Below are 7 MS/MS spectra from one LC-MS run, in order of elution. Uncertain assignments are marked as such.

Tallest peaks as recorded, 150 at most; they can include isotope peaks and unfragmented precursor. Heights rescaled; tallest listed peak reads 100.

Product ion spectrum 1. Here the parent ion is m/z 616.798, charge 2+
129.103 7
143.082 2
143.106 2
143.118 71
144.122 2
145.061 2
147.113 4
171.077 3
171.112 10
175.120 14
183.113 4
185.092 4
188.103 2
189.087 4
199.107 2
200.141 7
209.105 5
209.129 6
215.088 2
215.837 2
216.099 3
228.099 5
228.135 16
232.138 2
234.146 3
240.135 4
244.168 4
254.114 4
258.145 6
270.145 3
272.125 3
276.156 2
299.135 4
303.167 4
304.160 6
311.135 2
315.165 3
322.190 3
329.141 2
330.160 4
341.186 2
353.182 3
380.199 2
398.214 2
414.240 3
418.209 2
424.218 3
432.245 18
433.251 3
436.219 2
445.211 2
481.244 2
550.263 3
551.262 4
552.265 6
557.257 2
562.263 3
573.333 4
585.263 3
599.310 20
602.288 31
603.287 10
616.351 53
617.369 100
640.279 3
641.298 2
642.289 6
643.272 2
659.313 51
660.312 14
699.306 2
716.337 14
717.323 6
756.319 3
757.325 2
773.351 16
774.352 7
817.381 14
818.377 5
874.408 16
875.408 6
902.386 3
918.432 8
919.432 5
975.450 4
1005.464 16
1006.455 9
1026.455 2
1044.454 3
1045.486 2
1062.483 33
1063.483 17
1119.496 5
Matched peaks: no ion series assigned
Top candidate: none found
Neutral mass: 1231.581 Da

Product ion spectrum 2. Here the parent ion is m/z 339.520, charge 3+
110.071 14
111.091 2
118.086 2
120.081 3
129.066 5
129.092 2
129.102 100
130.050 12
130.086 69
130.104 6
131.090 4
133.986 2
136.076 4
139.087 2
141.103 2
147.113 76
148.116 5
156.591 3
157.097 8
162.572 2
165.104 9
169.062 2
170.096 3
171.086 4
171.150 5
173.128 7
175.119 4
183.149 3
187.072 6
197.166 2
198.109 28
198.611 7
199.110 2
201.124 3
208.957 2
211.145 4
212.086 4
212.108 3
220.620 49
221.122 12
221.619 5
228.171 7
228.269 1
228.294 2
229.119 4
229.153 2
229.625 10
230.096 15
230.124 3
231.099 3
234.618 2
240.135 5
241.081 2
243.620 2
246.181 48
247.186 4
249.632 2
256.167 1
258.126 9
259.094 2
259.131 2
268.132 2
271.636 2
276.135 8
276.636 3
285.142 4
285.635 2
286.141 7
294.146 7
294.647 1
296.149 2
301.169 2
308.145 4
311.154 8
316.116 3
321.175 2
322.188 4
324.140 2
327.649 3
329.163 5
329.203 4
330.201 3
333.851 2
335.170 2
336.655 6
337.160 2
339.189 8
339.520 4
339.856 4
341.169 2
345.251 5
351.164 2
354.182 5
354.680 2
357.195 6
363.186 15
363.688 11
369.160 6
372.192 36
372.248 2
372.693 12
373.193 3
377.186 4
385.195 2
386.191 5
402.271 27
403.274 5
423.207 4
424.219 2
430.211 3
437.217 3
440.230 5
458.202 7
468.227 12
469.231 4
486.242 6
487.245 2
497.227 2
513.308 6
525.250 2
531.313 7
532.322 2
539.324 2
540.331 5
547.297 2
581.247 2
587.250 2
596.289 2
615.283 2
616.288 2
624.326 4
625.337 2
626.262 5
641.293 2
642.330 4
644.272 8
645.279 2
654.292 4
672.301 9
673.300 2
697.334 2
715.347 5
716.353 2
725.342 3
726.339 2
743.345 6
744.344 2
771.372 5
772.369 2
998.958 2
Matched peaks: 129.102 y1-H2O, 147.113 y1, 130.086 y1-NH3, 246.181 y2, 402.271 y4, 468.227 b4-H2O, 672.301 b6, 258.126 b2-H2O, 276.135 b2, 173.128 y3++, 531.313 y5, 286.141 int(EGV), 228.171 y2-H2O, 336.655 b6++, 130.104 y1-H2O isotope, 357.195 b3-H2O, 513.308 y5-H2O, 486.242 b4, 403.274 y4 isotope, 345.251 y3, 148.116 y1 isotope, 771.372 b7, 386.191 b7++, 339.520 p+++, 339.856 p+++ isotope, 247.186 y2 isotope, 469.231 b4-H2O isotope, 377.186 b7-H2O++, 131.090 y1-NH3 isotope, 654.292 b6-H2O, 308.145 b5++, 327.649 b6-H2O++, 772.369 b7 isotope, 673.300 b6 isotope, 234.618 b4-H2O++, 487.245 b4 isotope, 259.131 b2-H2O isotope, 243.620 b4++, 229.153 y2-NH3, 337.160 b6++ isotope, 615.283 b5, 256.167 int(GVV)
Top candidate: M[Oxidation]KVE[Dehydrated]EGVVK (good)
Modifications: oxidation on M1 and dehydration on E4
Elemental formula: C44H77N11O14S
Explained intensity: 49%
Source protein: 3DE-3beta-reductase (101735876, A0A1B2G267)
Neutral mass: 1015.538 Da
Residues the ladder does not order: M1-K2, V3-E4

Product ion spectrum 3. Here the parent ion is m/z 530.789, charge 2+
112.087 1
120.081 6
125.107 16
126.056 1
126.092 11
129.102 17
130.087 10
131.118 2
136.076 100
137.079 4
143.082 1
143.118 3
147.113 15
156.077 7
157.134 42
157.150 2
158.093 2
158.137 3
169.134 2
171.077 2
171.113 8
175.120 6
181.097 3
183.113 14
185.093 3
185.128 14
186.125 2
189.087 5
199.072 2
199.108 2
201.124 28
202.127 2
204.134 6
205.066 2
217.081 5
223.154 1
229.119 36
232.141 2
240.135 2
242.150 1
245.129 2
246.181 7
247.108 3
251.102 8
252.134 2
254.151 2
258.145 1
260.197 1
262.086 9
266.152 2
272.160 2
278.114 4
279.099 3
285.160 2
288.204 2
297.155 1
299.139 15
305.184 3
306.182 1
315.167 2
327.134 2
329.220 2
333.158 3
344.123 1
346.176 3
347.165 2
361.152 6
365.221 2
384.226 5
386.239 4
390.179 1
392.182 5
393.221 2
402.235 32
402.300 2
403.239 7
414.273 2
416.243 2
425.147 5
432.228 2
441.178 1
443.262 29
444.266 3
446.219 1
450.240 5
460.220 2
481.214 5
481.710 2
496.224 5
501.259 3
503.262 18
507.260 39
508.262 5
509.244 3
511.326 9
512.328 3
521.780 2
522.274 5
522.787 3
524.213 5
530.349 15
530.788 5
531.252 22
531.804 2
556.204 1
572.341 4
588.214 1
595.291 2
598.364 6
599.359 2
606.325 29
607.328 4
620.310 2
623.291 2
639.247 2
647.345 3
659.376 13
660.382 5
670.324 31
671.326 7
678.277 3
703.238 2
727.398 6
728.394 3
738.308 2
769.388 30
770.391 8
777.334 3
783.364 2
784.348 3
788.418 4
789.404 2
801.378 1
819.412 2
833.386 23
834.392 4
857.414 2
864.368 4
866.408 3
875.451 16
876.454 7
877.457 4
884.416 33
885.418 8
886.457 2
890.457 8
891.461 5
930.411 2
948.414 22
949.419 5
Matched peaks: 157.134 a2, 402.235 y4, 129.102 y1-H2O, 875.451 y9, 147.113 y1, 185.128 b2, 659.376 y7, 130.087 y1-NH3, 403.239 y4 isotope, 876.454 y9 isotope, 204.134 y2, 660.382 y7 isotope, 384.226 y4-H2O, 572.341 y6, 877.457 y9 2nd isotope, 788.418 y8, 158.137 a2 isotope, 305.184 y3, 254.151 b3-H2O, 186.125 y2-H2O, 272.160 b3, 521.780 p-NH3++
Top candidate: ALSESGLPTGK as its M+1 isotope (firm)
Modifications: none
Elemental formula: C45H78N12O17
Explained intensity: 20%
Neutral mass: 1059.563 Da (M+1 peak)
Residues the ladder does not order: A1-L2, G6-L7

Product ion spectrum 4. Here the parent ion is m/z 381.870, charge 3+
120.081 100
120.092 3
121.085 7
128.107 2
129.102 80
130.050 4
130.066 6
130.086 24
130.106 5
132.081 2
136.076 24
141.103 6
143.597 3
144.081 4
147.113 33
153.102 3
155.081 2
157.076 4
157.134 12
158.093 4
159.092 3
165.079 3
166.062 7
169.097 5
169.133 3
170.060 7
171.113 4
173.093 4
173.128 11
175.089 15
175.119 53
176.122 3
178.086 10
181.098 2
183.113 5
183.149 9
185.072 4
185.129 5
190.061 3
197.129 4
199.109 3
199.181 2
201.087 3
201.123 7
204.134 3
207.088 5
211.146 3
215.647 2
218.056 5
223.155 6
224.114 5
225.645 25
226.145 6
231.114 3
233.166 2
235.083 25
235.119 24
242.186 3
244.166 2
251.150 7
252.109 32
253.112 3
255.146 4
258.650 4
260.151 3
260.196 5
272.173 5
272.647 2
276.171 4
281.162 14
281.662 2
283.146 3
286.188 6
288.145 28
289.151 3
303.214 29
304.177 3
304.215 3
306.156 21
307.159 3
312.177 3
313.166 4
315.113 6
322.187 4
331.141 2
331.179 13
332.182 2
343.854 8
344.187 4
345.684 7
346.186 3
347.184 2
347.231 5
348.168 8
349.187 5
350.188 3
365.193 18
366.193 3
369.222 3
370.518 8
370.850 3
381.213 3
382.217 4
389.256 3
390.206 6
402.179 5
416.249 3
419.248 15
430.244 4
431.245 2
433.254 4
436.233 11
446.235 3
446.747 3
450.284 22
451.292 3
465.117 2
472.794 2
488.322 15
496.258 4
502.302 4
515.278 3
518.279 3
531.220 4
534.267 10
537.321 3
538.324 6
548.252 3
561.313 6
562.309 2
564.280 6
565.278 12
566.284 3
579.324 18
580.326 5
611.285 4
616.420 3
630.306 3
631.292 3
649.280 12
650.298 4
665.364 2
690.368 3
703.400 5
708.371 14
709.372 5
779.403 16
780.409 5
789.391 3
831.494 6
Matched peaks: 120.081 immonium F, 175.119 y1, 252.109 b2, 303.214 y2, 225.645 y3++, 235.083 b2-NH3, 450.284 y3, 365.193 b3, 579.324 y4, 779.403 y6, 281.162 y4-H2O++, 708.371 y5, 157.134 int(LA-CO), 565.278 b5, 436.233 b4, 348.168 b3-NH3, 343.854 y8+++, 121.085 immonium F isotope, 345.684 y5-H2O++, 251.150 int(HL), 561.313 y4-H2O, 226.145 y3++ isotope, 390.206 y6++, 223.155 int(HL-CO), 286.188 y2-NH3, 580.326 y4 isotope, 780.409 y6 isotope, 224.114 a2, 709.372 y5 isotope, 185.129 int(LA), 173.093 int(AE-CO), 433.254 y3-NH3, 158.093 y1-NH3, 322.187 int(HLA), 344.187 y8+++ isotope, 276.171 int(FK), 253.112 b2 isotope, 176.122 y1 isotope, 690.368 y5-H2O, 283.146 b5++, 201.087 int(AE), 446.747 y7++, 548.252 b5-NH3, 566.284 b5 isotope, 366.193 b3 isotope, 346.186 y5-H2O++ isotope, 451.292 y3 isotope, 143.597 y2-NH3++, 304.215 y2 isotope, 515.278 y8++, 281.662 y4-H2O++ isotope, 562.309 y4-NH3, 347.184 b3-H2O
Top candidate: NHLAEEFKR (firm)
Modifications: none
Elemental formula: C50H78N16O15
Explained intensity: 47%
Neutral mass: 1142.588 Da
Cleavage: one end was not made by the enzyme
Residues the ladder does not order: none

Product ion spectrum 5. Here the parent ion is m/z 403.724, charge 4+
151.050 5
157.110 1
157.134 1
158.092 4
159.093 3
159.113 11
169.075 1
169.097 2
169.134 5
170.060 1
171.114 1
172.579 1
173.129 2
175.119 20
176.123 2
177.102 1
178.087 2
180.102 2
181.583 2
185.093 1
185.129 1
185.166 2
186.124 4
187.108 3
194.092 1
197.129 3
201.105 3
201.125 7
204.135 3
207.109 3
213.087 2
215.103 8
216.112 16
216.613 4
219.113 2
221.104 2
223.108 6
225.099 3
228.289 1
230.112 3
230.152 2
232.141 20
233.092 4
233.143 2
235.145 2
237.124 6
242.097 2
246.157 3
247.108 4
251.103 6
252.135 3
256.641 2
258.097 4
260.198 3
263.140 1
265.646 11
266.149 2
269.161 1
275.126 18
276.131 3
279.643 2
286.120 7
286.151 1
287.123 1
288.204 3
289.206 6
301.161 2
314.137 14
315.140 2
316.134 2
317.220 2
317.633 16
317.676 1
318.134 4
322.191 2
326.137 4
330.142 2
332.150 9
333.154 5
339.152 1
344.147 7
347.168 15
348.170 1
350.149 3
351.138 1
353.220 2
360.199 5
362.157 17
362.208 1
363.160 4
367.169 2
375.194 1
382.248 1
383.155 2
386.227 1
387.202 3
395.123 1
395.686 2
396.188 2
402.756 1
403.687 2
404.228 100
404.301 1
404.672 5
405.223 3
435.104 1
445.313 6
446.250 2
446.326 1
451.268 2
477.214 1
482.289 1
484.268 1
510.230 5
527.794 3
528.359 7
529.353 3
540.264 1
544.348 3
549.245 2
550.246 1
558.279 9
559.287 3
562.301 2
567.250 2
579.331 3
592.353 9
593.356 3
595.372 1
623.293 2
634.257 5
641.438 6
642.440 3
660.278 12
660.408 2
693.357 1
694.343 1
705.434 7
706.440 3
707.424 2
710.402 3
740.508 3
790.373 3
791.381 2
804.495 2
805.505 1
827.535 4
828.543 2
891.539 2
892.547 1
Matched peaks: no ion series assigned
Top candidate: none found
Neutral mass: 1610.867 Da

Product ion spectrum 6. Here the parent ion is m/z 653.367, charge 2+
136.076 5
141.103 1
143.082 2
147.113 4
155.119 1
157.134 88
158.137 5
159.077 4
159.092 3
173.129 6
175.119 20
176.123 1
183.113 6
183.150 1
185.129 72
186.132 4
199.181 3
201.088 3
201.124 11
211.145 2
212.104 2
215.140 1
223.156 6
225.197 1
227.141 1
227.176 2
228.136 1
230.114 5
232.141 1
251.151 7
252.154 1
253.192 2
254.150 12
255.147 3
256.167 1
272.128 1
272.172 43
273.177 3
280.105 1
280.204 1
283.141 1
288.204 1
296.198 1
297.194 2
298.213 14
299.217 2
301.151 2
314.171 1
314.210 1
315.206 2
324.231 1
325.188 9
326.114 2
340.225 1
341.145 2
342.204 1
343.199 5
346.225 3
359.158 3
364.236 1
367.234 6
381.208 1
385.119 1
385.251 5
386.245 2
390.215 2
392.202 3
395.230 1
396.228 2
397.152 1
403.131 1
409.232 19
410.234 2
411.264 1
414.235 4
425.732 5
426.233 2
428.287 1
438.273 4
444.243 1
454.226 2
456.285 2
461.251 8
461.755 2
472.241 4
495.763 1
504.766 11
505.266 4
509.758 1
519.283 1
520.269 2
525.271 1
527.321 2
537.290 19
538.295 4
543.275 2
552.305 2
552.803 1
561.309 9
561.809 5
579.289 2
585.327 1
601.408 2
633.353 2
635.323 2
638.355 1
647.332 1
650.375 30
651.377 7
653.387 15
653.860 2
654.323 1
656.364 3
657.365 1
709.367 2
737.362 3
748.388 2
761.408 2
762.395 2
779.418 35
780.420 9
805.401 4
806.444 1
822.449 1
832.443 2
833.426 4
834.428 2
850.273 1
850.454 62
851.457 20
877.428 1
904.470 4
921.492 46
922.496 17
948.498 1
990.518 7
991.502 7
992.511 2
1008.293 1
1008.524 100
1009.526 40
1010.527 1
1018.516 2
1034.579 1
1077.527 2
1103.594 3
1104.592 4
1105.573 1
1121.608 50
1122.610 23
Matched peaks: 1008.524 y9, 157.134 a2, 185.129 b2, 850.454 y7, 1121.608 y10, 921.492 y8, 272.172 y2, 1009.526 y9 isotope, 779.418 y6, 650.375 y5, 1122.610 y10 isotope, 851.457 y7 isotope, 175.119 y1, 409.232 y3, 537.290 y4, 922.496 y8 isotope, 298.213 b3, 201.124 int(LS), 504.766 y9++, 561.309 y10++, 780.420 y6 isotope, 461.251 y8++, 651.377 y5 isotope, 990.518 y9-H2O, 991.502 y9-NH3, 173.129 int(LS-CO), 367.234 b4-H2O, 183.113 int(LS-H2O), 343.199 int(LSAA), 425.732 y7++, 230.114 int(SAA), 561.809 y10++ isotope, 158.137 a2 isotope, 186.132 b2 isotope, 159.077 int(SA), 1104.592 y10-NH3, 505.266 y9++ isotope, 833.426 y7-NH3, 904.470 y8-NH3, 538.295 y4 isotope, 438.273 b5-H2O, 273.177 y2 isotope, 359.158 int(SAAE), 656.364 b7, 255.147 y2-NH3, 199.181 int(IL-CO), 201.088 int(AE), 392.202 y3-NH3, 1103.594 y10-H2O, 456.285 b5, 426.233 y7++ isotope, 761.408 y6-H2O, 227.176 int(IL), 762.395 y6-NH3, 552.305 y10-H2O++, 834.428 y7-NH3 isotope, 461.755 y8++ isotope, 520.269 y4-NH3, 143.082 int(AA), 212.104 int(SAA-H2O), 832.443 y7-H2O, 527.321 b6, 299.217 b3 isotope, 992.511 y9-NH3 isotope, 410.234 y3 isotope, 633.353 y5-NH3, 390.215 y6++, 1010.527 y9 2nd isotope, 638.355 b7-H2O, 381.208 y6-H2O++, 495.763 y9-H2O++, 314.171 int(AEL), 519.283 y4-H2O, 428.287 a5, 296.198 int(ILS-H2O), 280.204 b3-H2O, 657.365 b7 isotope, 552.803 y10-H2O++ isotope, 314.210 int(ILS), 176.123 y1 isotope
Top candidate: AILSAAELQHPR (firm)
Modifications: none
Elemental formula: C57H96N18O17
Explained intensity: 85%
Neutral mass: 1304.719 Da
Cleavage: one end was not made by the enzyme
Residues the ladder does not order: A1-I2

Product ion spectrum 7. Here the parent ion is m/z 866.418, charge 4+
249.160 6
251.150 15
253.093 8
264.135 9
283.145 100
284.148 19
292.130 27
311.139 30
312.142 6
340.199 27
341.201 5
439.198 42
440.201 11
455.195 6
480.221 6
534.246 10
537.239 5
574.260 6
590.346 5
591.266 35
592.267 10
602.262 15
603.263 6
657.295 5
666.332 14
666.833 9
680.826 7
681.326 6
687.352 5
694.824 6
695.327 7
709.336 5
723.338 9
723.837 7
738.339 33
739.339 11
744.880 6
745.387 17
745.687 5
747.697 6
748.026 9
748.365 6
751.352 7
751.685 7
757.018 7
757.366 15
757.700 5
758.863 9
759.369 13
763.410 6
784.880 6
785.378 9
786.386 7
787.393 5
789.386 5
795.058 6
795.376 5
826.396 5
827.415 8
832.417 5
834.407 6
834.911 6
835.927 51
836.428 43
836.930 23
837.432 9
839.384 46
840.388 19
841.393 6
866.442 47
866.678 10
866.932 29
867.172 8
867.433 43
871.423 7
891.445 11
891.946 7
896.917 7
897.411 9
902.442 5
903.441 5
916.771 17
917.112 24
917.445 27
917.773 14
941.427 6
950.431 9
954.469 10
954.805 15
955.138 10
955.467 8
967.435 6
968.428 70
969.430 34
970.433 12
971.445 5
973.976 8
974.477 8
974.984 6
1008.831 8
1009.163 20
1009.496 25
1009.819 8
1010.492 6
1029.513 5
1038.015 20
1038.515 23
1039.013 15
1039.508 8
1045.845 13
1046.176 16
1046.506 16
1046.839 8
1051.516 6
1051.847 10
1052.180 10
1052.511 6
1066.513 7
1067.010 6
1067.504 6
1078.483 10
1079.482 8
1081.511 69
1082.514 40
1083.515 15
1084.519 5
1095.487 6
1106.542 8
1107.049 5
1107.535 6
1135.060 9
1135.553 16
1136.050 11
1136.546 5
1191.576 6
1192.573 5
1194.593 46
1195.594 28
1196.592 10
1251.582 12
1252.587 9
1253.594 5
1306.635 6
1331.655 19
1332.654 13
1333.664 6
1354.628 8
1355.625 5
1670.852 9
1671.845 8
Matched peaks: 283.145 a2, 968.428 y9, 1081.511 y10, 835.927 y15++, 839.384 y8, 1194.593 y11, 836.428 y15++ isotope, 439.198 b3, 1082.514 y10 isotope, 591.266 y6, 969.430 y9 isotope, 738.339 y7, 311.139 b2, 1195.594 y11 isotope, 917.445 y25+++ 2nd isotope, 292.130 int(YQ), 340.199 int(PGK[Carbamidomethyl]), 1009.496 y27+++ 2nd isotope, 917.112 y25+++ isotope, 1038.515 y19++ isotope, 836.930 y15++ 2nd isotope, 1009.163 y27+++ isotope, 1038.015 y19++, 284.148 a2 isotope, 840.388 y8 isotope, 1331.655 y12, 916.771 y25+++, 1135.553 y21++ isotope, 251.150 int(IH), 602.262 b4, 1039.013 y19++ 2nd isotope, 954.805 y26+++ isotope, 1083.515 y10 2nd isotope, 917.773 y25+++ 3rd isotope, 666.332 y12++, 1332.654 y12 isotope, 970.433 y9 2nd isotope, 1251.582 b10, 739.339 y7 isotope, 440.201 b3 isotope, 1136.050 y21++ 2nd isotope, 891.445 y16-H2O++, 534.246 y5, 1196.592 y11 2nd isotope, 1052.180 y28+++ 2nd isotope, 954.469 y26+++, 955.138 y26+++ 2nd isotope, 592.267 y6 isotope, 1051.847 y28+++ isotope, 1135.060 y21++, 897.411 b15++ isotope, 264.135 int(YQ-CO), 723.338 b12++, 1670.852 y15, 666.833 y12++ isotope, 1252.587 b10 isotope, 837.432 y15++ 3rd isotope, 1039.508 y19++ 3rd isotope, 974.477 y17++ isotope, 253.093 int(HD), 1671.845 y15 isotope, 1106.542 y20++, 955.467 y26+++ 3rd isotope, 973.976 y17++, 1008.831 y27+++, 827.415 y15-NH3++, 723.837 b12++ isotope, 891.946 y16-H2O++ isotope, 1066.513 b18++, 757.018 b19+++, 896.917 b15++, 695.327 b11++ isotope, 1191.576 b20++, 967.435 b7, 455.195 int(YQY), 1333.664 y12 2nd isotope, 1095.487 b8, 974.984 y17++ 2nd isotope, 694.824 b11++, 603.263 b4 isotope, 312.142 b2 isotope, 1051.516 y28+++, 1067.010 b18++ isotope, 841.393 y8 2nd isotope, 1052.511 y28+++ 3rd isotope, 480.221 int(HDQV), 1067.504 a8, 1136.546 y21++ 3rd isotope, 832.417 b21+++, 1253.594 b10 2nd isotope, 590.346 int(PGK[Carbamidomethyl]HL), 1084.519 y10 3rd isotope, 341.201 int(PGK[Carbamidomethyl]) isotope, 1107.049 y20++ isotope
Top candidate: FYQYIHDQVGHGAFEPGK[Carbamidomethyl]HLIETFGGAAC[Carbamidomethyl]R (fair)
Neutral mass: 3461.643 Da

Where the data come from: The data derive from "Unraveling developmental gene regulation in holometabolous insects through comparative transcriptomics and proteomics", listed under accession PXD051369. Origin (species): Bombyx mori. Conditions of this sample: material: whole animal; time: egg, freshly laid (white); stage: egg. Enzyme: trypsin. The mass spectrometer used was Orbitrap Exploris 480, with HCD as the fragmentation method.